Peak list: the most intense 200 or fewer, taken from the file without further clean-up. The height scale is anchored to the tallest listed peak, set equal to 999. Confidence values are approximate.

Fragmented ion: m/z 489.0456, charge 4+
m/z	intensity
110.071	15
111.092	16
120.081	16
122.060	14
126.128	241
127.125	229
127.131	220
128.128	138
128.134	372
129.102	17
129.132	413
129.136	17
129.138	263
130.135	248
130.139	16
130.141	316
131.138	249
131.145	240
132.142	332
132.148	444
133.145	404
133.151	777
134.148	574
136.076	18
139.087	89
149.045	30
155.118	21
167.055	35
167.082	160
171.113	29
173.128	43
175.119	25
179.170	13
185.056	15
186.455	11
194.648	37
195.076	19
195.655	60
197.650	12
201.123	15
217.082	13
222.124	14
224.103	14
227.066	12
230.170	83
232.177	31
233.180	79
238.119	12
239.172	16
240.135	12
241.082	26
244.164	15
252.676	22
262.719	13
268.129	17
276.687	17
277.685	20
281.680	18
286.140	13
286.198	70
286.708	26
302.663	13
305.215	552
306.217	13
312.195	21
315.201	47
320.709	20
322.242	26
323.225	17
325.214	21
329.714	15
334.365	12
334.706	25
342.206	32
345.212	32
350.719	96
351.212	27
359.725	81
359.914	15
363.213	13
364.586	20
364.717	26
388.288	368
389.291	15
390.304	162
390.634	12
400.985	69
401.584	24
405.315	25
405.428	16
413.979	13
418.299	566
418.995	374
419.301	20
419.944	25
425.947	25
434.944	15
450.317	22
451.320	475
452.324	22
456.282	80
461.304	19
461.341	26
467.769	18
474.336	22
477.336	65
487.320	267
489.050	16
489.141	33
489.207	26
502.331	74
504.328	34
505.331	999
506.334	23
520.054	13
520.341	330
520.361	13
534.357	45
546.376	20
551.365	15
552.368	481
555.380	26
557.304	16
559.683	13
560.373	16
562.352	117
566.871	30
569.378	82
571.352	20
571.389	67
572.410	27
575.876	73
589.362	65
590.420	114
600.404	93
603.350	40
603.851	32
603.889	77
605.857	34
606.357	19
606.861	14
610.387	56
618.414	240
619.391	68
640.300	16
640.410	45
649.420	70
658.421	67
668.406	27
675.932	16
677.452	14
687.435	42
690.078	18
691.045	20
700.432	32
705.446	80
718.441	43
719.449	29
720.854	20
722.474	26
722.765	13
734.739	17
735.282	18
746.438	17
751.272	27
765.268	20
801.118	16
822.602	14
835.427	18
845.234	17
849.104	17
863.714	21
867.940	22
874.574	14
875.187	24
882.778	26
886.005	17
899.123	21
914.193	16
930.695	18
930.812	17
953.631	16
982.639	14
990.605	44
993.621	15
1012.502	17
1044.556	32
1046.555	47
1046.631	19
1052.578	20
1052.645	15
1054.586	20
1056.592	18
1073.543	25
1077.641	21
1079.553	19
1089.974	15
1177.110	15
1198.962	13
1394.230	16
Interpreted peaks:
* 451.320 = y1 +K[+304.2071]
* 552.368 = y2 +T
* 276.687 = y2(2+)
* 649.420 = y3 +P
* 325.214 = y3(2+)
* 418.299 = b1 +[+304.2071]-I
* 505.331 = b2 +S
* 618.414 = b3 +L
* 705.446 = b4 +S
* 569.378 = b5(2+) +K[+304.2071]
* 534.357 = y2-H2O
* 718.441 = y4-H3PO4
* 359.725 = y4-H3PO4(2+)
* 575.876 = y5-H3PO4(2+)
* 619.391 = y6-H3PO4(2+)
* 675.932 = y7-H3PO4(2+)
* 487.320 = b2-H2O
* 600.404 = b3-H2O
* 687.435 = b4-H2O
* 560.373 = b5-H2O(2+)
* 603.889 = b6-H3PO4(2+)
* 390.304 = a1
* 477.336 = a2
* 590.420 = a3
* 677.452 = a4
* 173.128 = internal SL-CO
* 201.123 = internal SL
* 502.331 = internal SK[+304.2071]-H2O
* 520.341 = internal SK[+304.2071]
* 305.215 = whole tag
* 126.128 = reporter ion
* 127.125 = reporter ion
* 127.131 = reporter ion
* 128.128 = reporter ion
* 128.134 = reporter ion
* 129.132 = reporter ion
* 129.136 = reporter ion
* 129.138 = reporter ion
* 130.135 = reporter ion
* 130.139 = reporter ion
* 130.141 = reporter ion
* 131.138 = reporter ion
* 131.145 = reporter ion
* 132.142 = reporter ion
* 132.148 = reporter ion
* 133.145 = reporter ion
* 133.151 = reporter ion
* 134.148 = reporter ion
* 306.217 = whole tag 13C
* 419.301 = b1 13C
* 452.324 = y1 13C
* 506.334 = b2 13C
* 719.449 = y4-H3PO4 13C
Ranked matches:
- [+304.2071]-ISLSK[+304.2071]S[+79.9663]PTK[+304.2071] [99%]
PTMs: a TMTpro tag on the N-terminus, a TMTpro tag on K5, phosphorylation on S6 and a TMTpro tag on K9
Calculated mass: 1952.1529 Da
Intensity explained: 70%
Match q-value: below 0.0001
From protein: DBIRD complex subunit ZNF326 (ZNF326, Q5BKZ1)
Residues: 265-273
Species: Homo sapiens

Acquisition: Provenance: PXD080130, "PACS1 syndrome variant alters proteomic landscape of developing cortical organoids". Sample: Homo sapiens. Protease for the digest: trypsin. Run on Orbitrap Fusion Lumos, fragmented with HCD.